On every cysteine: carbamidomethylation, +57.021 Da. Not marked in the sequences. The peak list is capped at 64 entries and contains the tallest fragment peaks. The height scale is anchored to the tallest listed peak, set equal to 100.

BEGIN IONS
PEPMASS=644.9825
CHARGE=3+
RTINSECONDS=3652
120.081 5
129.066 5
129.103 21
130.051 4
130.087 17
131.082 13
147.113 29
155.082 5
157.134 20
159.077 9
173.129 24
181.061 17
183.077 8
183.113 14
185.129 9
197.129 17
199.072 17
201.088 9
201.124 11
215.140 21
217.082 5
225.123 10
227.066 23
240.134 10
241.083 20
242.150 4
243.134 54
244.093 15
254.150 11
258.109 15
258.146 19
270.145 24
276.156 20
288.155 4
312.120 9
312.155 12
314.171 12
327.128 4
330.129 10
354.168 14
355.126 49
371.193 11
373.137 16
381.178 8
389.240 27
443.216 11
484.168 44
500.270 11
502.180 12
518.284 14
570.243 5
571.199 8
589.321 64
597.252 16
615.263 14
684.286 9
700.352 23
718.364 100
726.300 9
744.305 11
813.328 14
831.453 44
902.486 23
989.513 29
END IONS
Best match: EDQELESLSAIEAELEK
Reliability: 0.99
PTMs: none
Intensity explained: 85%
Bond coverage: 13 of 16
Observed mass: 1931.926 Da
Stretches of unproven order: E1-Q3, S7-L8
Annotated peaks: 129.103 y1-H2O, 130.087 y1-NH3, 131.082 internal SA-CO, 147.113 y1, 157.134 internal AI-CO, 159.077 internal SA, 173.129 internal SL-CO, 183.077 internal EA-H2O, 183.113 internal SL-H2O, 185.129 internal AI, 201.088 internal EA, 201.124 internal SL, 215.140 internal EL-CO, 217.082 a2, 225.123 internal EL-H2O, 227.066 b2-H2O, 243.134 internal EL, 244.093 internal DQ, 258.109 internal QE, 258.146 y2-H2O, 270.145 internal SLS-H2O, 276.156 y2, 288.155 internal SLS, 312.120 internal EAE-H2O, 314.171 internal AIE, 330.129 internal EAE, 355.126 b3-H2O, 371.193 internal QEL, 373.137 b3, 389.240 y3, 443.216 internal IEAE, 484.168 b4-H2O, 500.270 y4-H2O, 502.180 b4, 518.284 y4, 589.321 y5, 597.252 b5-H2O, 615.263 b5, 700.352 y6-H2O, 718.364 y6, 726.300 b6-H2O, 744.305 b6, 813.328 b7-H2O, 831.453 y7, 902.486 y8, 989.513 y9

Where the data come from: The specimen is from Homo sapiens. Fragmentation used: HCD.